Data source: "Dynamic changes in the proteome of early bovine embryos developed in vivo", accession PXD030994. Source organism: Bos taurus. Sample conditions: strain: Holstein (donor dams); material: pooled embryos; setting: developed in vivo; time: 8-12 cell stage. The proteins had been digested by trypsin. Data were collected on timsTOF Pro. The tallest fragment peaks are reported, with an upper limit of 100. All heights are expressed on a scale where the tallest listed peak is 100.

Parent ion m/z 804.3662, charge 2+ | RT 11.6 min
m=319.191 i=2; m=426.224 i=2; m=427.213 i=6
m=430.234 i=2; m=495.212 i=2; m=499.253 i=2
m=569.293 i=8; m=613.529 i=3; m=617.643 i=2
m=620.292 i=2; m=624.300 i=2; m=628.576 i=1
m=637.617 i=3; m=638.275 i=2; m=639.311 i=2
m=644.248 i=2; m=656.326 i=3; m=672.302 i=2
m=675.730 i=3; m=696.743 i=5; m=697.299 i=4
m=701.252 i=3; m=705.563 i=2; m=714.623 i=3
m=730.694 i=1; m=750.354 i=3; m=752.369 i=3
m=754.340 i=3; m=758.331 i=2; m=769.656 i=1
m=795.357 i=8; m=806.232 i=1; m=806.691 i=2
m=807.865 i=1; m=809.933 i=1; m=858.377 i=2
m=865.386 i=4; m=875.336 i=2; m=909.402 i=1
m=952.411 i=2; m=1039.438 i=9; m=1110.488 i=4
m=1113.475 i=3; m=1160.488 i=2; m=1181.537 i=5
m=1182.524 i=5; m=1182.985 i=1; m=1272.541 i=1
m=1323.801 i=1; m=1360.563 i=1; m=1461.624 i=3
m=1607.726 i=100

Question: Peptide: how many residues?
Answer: It contains 16 residues.

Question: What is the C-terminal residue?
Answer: Lysine, K.

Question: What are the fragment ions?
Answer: [(319.191, "y_3 +ATK"), (750.354, "y_7"), (865.386, "y_8 +D"), (952.411, "y_9 +S"), (1039.438, "y_10 +S"), (1110.488, "y_11 +A"), (1181.537, "y_12 +A"), (427.213, "b_4"), (569.293, "b_6 +AA"), (656.326, "b_7 +S"), (858.377, "b_9 +SD"), (1160.488, "b_12 +QSS"), (1360.563, "b_14 +EA"), (1461.624, "b_15 +T"), (430.234, "y_4-H2O"), (1272.541, "b_13-NH3"), (795.357, "parent-H2O++"), (1607.726, "parent")]

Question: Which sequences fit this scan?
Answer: TPVEAASSDQSSEATK - 0.99

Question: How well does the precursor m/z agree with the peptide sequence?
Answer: Calculated m/z 804.3734 implies an error of -8.9 ppm.

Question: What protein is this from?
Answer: Reticulon (RTN1, E1BP30), residues 553 to 568.